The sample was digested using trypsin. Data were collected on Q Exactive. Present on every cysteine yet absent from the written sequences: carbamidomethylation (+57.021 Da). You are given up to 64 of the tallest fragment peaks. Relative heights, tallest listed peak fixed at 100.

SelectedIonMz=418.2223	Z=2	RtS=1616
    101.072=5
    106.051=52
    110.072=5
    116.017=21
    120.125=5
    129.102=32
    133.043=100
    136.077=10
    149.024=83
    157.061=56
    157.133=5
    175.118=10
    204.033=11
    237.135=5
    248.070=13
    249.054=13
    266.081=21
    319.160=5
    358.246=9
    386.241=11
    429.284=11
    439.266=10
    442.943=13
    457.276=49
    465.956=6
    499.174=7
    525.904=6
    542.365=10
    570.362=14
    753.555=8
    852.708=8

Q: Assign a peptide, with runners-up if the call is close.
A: KGSIALCS
Posterior probability: 99%

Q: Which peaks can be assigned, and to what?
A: y1 = 106.051, y2 = 266.081, b4 = 386.241, b5 = 457.276, b6 = 570.362, y2-H2O = 248.070, b5-H2O = 439.266, a4 = 358.246, a5 = 429.284, a6 = 542.365, imm. C(cam) = 133.043